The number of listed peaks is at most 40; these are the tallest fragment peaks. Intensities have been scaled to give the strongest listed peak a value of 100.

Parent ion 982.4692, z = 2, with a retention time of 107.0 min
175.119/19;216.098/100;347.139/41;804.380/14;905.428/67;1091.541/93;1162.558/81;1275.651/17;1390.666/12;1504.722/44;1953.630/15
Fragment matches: 175.119 = y1 | 804.380 = y7 | 905.428 = y8 | 1091.541 = y10 | 1162.558 = y11 | 1275.651 = y12 | 1390.666 = y13 | 1504.722 = y14 | 216.098 = b2 | 347.139 = b3
Peptide call: SQMLNDLASVTSAQDVER
Chance of being right: 99%
Alternative assignments: n/a
Theoretical neutral mass: 1962.9317 Da; Error: -4.0 ppm; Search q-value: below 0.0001; Species: Caenorhabditis elegans

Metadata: The sample originates from Caenorhabditis elegans. Proteins were cut into peptides with trypsin. Setup: Q Exactive HF, HCD.